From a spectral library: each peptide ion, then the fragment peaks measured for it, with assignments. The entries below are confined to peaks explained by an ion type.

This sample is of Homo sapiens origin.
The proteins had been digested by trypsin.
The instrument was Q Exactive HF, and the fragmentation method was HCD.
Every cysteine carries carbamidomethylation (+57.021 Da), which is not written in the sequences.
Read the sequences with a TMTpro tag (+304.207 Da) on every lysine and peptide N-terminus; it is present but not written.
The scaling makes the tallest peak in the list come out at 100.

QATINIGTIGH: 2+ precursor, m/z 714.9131
110.072 59 immonium H
156.077 100 y1
159.077 2 GT internal
171.113 2 IG internal
187.145 2 TI-28 internal
195.088 20 y2-18
200.140 3 IN-28 internal
213.099 93 y2
215.139 2 TI internal
228.135 10 IN internal
254.150 2 IGT-18 internal
272.161 3 IGT internal
285.156 2 NIG internal
305.215 12 tag ion
308.172 2 y3-18
326.183 14 y3
329.183 2 TIN internal
386.205 1 NIGT internal
405.279 4 a1
427.230 5 y4
433.273 20 b1
466.241 6 y5-18
476.316 2 a2
484.252 8 y5
504.311 18 b2
577.362 4 a3
587.348 9 b3-18
597.336 3 y6
605.358 40 b3
690.450 5 a4
700.433 7 b4-18
711.381 4 y7
718.443 31 b4
804.489 4 a5
814.475 2 b5-18
815.463 1 b5-17
832.487 57 b5
917.576 4 a6
925.507 1 y9
945.571 17 b6
985.564 1 b7-17
1002.591 13 b7
1075.646 3 a8
1085.630 11 b8-18
1103.641 12 b8
1198.717 2 b9-18
Confidence: 99%

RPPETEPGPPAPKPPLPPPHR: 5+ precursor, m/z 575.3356
110.072 3 immonium H
155.082 1 PG internal
167.118 3 PP-28 internal
175.119 10 y1
183.149 6 PL-28 internal
195.113 8 PP internal
211.145 3 PL internal
253.646 5 y4^2
266.150 4 PPA internal
302.172 16 y5^2
305.215 11 tag ion
308.198 8 PPL internal
392.205 2 y3-17
392.737 1 b4^2
407.241 3 y7^2
409.232 7 y3
420.224 1 PGPPA internal
429.226 2 PPPH internal
443.259 2 b5^2
455.767 19 y8^2
488.275 1 y4-18
489.258 4 y4-17
502.368 5 PK-28 internal
506.284 11 y4
507.782 17 b6^2
530.363 18 PK internal
556.307 4 b7^2
584.819 100 b8^2
586.312 6 y5-17
601.399 3 APK internal
603.337 50 y5
633.346 7 b9^2
655.048 15 b13^3
671.920 2 y9^2
681.874 3 b10^2
698.454 13 PAPK internal
716.425 5 y6
717.387 11 b11^2
717.892 14 b11^2+i
720.445 13 y10^2
755.964 1 y11^2
804.490 5 y12^2
813.474 18 y7
837.555 2 PKPPL internal
893.504 2 y8-17
910.527 30 y8
986.557 2 a6
1014.557 6 b6
1168.631 4 b8
Confidence: 99%

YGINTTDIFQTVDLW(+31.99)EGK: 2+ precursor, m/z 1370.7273
120.081 18 immonium F
305.215 52 tag ion
440.283 28 a1
451.320 41 y1
468.278 84 b1
508.342 79 y2
525.299 52 b2
610.388 34 a3
619.375 9 y3-18
637.384 38 y3
638.385 60 b3
752.426 42 b4
838.428 49 y4-17
853.478 19 b5
855.460 28 y4
954.521 11 b6
968.541 54 y5
1051.532 7 b7-18
1069.547 100 b7
1083.566 42 y6
1182.632 59 b8
1283.678 27 y8
1329.706 28 b9
1394.712 9 y9-17
1411.737 12 y9
1457.768 14 b10
1540.814 10 b11-18
1558.810 25 b11
1671.900 10 y11
Confidence: 90%

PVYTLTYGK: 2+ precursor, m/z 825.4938
136.076 3 immonium Y
305.215 76 tag ion
374.273 9 a1
451.321 49 y1
473.342 61 a2
501.337 100 b2
508.342 78 y2
636.404 24 a3
664.401 62 b3
671.406 53 y3
737.453 9 a4
747.437 17 b4-18
765.449 68 b4
772.454 71 y4
850.539 8 a5
860.523 20 b5-18
878.533 42 b5
885.541 37 y5
951.585 6 a6
961.571 24 b6-18
968.584 4 y6-18
979.581 40 b6
986.586 39 y6
1114.652 6 a7
1124.635 15 b7-18
1131.642 3 y7-18
1142.649 8 b7
1149.648 35 y7
1199.665 10 b8
1248.716 6 y8
Confidence: 99%

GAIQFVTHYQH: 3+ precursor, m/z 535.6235
101.072 25 immonium Q
110.072 100 immonium H
120.081 60 immonium F
136.076 12 immonium Y
138.066 3 y1-18
156.077 66 y1
211.119 3 TH-28 internal
221.104 4 TH-18 internal
239.114 15 TH internal
266.125 6 y2-18
267.109 10 y2-17
273.135 4 HY-28 internal
284.135 4 y2
292.632 5 y4^2
301.130 7 HY internal
305.215 15 tag ion
320.172 2 VTH-18 internal
338.183 7 VTH internal
343.157 3 y5^2
362.236 15 b1
384.167 2 THY-18 internal
402.178 13 THY internal
405.279 14 a2
429.188 6 y3-18
430.172 2 y3-17
433.274 95 b2
447.199 14 y3
485.250 4 FVTH internal
501.244 2 VTHY internal
518.363 10 a3
530.237 8 THYQ internal
546.358 56 b3
584.259 9 y4
646.421 4 a4
674.417 42 b4
685.306 11 y5
784.376 4 y6
793.491 4 a5
804.456 2 b5-17
821.485 11 b5
920.553 3 b6
931.445 4 y7
1003.592 3 b7-18
1021.603 3 b7
1042.477 2 y8-17
Confidence: 99%